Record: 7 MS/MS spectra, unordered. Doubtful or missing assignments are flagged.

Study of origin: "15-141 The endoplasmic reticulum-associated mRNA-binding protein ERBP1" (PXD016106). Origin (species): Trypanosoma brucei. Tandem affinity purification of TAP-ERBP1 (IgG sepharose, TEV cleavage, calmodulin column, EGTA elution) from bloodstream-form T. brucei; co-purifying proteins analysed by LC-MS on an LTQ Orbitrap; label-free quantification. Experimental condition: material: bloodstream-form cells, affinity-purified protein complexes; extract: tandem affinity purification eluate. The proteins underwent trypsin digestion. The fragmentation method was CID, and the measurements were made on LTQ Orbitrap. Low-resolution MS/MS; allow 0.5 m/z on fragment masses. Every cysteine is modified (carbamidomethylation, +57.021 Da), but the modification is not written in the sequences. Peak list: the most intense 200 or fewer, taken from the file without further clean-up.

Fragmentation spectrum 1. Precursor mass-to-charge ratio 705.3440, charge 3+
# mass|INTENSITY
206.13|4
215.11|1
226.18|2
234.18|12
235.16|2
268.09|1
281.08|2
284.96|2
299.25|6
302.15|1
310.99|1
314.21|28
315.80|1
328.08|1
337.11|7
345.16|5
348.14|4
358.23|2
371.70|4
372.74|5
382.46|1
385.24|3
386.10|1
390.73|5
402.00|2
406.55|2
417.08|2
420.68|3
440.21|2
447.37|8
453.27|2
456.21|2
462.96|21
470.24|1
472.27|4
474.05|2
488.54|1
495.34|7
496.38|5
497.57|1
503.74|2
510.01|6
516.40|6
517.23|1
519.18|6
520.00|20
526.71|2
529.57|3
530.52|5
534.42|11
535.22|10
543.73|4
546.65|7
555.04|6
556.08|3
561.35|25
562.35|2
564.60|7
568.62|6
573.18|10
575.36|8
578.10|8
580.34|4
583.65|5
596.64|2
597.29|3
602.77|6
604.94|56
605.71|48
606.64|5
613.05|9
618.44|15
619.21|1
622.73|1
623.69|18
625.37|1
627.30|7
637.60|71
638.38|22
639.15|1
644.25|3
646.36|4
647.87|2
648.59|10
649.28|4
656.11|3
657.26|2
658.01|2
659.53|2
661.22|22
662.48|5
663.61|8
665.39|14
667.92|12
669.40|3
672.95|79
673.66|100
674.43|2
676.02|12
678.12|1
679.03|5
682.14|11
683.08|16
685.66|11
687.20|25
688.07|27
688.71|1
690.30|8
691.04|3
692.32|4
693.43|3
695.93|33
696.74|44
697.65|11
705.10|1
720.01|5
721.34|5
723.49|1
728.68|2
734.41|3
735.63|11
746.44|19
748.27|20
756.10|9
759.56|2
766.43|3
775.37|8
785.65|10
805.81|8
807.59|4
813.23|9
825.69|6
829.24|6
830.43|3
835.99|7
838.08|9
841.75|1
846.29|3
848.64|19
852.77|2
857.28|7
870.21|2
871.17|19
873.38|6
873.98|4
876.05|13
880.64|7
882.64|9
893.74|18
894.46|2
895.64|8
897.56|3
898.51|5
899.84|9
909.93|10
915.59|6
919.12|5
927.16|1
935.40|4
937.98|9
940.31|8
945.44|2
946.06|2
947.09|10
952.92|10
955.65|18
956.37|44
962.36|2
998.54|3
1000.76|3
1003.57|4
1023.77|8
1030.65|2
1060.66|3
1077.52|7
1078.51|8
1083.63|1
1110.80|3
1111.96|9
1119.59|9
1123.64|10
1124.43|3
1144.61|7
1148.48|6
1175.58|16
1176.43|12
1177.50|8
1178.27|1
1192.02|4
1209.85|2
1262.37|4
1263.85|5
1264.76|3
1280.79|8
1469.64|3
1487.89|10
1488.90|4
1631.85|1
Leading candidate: unassigned

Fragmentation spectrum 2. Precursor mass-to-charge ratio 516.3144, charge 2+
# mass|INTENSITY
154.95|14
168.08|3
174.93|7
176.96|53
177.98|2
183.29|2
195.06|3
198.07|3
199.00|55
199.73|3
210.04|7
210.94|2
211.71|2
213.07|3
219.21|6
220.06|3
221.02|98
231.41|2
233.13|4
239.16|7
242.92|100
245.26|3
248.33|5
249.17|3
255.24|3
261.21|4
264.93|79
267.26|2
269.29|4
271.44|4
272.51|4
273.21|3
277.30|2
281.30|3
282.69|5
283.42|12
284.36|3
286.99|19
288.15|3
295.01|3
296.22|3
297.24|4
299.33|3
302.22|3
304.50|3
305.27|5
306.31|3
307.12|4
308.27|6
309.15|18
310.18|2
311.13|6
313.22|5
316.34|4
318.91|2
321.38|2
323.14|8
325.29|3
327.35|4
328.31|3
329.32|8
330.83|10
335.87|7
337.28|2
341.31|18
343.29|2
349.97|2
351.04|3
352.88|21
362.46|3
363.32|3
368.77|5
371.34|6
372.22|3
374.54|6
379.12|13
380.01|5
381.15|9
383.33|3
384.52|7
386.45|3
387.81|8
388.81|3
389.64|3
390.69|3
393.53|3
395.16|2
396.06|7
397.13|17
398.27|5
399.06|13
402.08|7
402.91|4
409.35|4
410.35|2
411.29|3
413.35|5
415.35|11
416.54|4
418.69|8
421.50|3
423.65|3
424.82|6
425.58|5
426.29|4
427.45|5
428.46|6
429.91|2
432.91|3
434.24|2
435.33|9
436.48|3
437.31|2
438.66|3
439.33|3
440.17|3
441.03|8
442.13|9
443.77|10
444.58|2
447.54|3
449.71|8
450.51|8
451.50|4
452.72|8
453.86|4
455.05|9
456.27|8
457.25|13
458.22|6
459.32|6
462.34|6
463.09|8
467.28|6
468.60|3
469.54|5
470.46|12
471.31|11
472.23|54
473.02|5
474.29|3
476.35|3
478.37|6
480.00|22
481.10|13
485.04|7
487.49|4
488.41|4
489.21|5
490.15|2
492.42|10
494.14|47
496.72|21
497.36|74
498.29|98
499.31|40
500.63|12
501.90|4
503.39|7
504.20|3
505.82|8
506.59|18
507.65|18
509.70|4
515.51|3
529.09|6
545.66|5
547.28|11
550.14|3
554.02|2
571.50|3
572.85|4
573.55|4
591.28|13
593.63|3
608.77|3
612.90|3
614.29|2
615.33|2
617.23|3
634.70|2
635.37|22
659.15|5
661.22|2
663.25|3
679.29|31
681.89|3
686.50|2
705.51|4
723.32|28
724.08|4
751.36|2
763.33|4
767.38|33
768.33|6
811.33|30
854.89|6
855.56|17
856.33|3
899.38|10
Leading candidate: unknown

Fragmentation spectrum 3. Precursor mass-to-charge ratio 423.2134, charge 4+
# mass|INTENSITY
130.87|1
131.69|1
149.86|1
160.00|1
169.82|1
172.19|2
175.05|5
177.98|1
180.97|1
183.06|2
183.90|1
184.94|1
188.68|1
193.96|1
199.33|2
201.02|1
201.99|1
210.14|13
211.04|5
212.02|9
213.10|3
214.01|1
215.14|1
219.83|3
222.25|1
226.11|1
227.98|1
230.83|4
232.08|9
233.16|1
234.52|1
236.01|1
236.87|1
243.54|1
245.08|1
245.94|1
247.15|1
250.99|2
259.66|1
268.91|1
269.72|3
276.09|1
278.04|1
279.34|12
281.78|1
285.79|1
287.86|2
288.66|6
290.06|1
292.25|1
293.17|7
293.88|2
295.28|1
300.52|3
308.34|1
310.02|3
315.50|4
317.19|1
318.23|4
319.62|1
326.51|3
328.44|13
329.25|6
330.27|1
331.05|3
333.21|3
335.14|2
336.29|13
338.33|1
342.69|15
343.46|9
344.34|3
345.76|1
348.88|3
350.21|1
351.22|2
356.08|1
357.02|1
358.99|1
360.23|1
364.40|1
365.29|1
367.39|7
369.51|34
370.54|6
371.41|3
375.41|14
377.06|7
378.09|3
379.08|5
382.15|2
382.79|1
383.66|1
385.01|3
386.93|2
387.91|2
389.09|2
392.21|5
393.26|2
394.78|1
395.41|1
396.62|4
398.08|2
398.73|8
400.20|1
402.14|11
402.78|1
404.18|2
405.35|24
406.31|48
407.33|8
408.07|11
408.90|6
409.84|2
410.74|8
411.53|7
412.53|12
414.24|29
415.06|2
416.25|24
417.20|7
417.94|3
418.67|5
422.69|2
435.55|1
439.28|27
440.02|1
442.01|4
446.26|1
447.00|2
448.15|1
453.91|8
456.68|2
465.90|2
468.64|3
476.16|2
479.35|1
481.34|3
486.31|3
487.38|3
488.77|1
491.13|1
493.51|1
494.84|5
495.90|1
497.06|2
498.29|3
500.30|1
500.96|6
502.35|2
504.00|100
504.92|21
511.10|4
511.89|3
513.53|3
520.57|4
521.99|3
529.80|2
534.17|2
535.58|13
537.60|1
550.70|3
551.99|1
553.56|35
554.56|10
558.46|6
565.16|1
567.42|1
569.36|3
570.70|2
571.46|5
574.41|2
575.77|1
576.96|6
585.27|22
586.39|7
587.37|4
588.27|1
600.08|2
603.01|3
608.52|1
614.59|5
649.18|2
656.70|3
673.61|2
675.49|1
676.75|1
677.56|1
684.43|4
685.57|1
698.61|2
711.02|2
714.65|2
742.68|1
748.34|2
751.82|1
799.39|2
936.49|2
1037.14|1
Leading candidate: AREEVVEGRGDVAM(ox)R (probable, 85%)
Mods: oxidation on M14; Monoisotopic mass: 1688.8264 Da; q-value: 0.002
Fragment matches: y1 (175.05), b2-H2O (210.14), y9+++ (336.29), b6++ (342.69), y10+++ (369.51), y8++ (439.28), b4 (486.31), y9++ (504.00), y10++ (553.56), b5 (585.27), b5 iso1 (586.39), b6 (684.43), b6 iso1 (685.57)

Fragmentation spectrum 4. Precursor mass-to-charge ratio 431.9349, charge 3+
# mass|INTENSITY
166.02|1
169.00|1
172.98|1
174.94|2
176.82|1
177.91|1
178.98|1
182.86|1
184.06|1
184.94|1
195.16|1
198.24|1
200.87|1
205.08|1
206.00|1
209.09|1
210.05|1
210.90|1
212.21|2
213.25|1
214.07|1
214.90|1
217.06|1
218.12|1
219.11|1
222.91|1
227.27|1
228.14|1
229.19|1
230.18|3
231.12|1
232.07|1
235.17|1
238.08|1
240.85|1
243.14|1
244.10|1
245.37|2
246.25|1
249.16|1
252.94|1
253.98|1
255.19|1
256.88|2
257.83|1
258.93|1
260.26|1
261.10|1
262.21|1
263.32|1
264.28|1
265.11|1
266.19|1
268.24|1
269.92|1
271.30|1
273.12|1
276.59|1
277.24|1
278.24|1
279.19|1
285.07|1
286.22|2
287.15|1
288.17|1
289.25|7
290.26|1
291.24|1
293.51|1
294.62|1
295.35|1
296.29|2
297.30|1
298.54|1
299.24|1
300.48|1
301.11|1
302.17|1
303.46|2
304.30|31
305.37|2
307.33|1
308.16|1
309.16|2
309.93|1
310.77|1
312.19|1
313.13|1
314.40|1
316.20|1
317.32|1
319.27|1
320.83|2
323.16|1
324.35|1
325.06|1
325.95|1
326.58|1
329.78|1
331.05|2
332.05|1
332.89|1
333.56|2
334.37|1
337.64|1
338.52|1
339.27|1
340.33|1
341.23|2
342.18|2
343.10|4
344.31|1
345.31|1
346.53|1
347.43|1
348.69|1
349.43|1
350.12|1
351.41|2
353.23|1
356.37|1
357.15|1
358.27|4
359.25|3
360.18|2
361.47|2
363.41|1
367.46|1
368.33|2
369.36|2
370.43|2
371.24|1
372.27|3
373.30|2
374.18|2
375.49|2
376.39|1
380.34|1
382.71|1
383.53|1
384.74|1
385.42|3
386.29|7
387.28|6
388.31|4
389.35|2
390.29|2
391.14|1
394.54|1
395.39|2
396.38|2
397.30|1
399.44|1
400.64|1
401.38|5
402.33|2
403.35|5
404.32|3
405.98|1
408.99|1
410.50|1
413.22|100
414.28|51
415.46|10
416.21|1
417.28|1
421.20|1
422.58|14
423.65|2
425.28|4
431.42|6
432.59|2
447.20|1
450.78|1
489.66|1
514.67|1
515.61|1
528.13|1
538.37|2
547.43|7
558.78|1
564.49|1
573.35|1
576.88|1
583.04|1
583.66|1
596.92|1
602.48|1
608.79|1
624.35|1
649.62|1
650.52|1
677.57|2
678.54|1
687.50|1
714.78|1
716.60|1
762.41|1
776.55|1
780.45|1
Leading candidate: unknown

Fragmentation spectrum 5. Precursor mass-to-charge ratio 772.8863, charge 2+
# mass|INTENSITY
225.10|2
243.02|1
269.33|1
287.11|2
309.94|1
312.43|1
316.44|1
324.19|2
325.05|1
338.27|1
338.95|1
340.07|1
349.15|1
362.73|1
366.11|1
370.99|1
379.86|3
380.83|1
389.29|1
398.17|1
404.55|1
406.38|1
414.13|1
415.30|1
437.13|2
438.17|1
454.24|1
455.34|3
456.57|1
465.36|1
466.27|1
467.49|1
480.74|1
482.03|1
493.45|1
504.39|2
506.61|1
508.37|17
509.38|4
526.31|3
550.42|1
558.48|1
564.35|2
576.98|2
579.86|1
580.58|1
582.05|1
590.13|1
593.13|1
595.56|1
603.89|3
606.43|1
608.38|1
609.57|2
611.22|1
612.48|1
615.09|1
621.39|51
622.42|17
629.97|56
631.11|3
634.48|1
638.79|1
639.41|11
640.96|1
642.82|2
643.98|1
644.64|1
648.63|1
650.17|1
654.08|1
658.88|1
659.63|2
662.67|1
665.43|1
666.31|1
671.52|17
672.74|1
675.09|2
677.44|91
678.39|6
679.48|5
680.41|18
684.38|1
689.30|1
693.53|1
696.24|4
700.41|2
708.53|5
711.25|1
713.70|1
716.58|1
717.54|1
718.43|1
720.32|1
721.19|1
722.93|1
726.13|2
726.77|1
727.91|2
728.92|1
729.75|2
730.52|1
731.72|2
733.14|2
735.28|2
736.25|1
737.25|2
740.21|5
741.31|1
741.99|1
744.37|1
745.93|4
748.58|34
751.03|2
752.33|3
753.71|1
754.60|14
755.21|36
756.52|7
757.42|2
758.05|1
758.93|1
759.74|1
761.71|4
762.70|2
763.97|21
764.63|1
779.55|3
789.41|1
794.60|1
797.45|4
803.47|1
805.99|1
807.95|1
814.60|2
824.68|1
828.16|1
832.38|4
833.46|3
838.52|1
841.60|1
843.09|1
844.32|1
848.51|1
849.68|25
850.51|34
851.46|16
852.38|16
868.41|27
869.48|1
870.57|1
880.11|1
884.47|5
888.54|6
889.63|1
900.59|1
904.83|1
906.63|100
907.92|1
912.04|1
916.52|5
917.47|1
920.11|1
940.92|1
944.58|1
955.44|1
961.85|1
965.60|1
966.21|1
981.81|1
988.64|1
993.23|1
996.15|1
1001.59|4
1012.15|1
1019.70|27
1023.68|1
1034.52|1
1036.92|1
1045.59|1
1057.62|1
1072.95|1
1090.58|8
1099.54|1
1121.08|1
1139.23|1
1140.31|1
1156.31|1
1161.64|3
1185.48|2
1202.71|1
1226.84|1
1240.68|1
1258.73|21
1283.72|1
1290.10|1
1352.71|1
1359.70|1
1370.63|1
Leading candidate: no confident match

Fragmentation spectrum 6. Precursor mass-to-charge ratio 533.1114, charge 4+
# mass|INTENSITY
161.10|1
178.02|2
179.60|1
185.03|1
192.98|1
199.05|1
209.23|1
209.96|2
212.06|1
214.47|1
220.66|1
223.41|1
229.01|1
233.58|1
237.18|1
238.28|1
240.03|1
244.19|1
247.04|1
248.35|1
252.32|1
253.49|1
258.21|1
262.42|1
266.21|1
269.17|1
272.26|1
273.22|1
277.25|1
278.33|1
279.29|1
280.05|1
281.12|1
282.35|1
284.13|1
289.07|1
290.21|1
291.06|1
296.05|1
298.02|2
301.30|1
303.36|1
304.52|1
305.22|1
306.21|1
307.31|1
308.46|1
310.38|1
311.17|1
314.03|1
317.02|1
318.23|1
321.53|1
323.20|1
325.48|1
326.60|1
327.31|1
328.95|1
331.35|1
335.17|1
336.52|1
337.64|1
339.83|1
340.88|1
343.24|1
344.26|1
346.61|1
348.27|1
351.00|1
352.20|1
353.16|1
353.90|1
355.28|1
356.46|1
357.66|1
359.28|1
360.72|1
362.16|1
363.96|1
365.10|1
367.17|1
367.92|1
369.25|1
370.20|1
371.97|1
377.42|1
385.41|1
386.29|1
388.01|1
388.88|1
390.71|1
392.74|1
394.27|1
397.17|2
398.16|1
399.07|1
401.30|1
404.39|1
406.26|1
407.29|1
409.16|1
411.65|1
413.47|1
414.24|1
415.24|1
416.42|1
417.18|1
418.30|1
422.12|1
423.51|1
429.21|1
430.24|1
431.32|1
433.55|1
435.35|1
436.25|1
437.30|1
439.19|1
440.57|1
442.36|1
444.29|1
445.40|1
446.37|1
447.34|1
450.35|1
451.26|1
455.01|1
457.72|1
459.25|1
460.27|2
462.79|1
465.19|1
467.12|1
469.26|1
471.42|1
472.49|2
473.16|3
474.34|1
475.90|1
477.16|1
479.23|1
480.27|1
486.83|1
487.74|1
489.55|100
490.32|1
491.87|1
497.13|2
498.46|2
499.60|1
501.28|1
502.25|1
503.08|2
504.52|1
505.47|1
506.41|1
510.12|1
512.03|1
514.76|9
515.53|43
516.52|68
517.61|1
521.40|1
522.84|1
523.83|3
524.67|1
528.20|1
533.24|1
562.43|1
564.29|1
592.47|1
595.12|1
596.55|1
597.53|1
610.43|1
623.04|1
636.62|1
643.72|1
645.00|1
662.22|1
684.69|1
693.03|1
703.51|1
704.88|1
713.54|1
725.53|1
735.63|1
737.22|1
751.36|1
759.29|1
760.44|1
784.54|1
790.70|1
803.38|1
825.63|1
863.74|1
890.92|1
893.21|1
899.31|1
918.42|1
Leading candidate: no confident match

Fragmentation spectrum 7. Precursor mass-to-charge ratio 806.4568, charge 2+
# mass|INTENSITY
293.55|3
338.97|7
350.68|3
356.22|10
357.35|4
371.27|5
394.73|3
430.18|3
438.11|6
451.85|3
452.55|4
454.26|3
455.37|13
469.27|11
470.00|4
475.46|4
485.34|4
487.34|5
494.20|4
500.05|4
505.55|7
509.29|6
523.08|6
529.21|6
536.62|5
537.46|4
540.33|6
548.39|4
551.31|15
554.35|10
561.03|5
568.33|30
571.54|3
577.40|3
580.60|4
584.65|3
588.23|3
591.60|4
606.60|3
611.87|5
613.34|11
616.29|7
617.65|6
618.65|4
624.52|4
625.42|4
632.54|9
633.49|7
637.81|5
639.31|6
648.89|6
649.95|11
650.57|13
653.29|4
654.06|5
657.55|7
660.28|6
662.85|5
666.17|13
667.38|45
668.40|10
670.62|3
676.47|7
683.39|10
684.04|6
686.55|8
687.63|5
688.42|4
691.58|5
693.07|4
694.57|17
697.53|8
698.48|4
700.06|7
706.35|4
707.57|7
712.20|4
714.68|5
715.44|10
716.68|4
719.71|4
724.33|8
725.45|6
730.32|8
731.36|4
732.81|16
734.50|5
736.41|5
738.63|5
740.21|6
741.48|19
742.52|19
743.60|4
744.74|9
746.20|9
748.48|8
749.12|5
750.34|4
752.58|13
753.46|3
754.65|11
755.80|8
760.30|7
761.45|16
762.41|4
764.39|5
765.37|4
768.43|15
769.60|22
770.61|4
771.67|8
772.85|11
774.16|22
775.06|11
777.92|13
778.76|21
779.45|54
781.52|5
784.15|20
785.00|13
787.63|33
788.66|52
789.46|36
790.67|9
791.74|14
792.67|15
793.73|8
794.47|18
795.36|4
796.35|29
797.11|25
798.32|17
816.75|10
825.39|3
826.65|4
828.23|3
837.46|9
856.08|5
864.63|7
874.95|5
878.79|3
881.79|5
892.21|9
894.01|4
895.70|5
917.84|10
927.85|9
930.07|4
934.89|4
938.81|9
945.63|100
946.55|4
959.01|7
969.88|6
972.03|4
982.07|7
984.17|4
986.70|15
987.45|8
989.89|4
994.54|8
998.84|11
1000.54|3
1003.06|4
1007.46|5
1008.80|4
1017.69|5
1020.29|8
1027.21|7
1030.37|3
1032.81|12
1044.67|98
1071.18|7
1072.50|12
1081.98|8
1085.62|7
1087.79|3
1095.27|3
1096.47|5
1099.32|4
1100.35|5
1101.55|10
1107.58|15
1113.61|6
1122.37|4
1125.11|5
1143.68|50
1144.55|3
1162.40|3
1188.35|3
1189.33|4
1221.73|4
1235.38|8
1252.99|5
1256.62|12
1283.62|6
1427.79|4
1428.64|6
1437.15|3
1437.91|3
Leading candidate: no confident match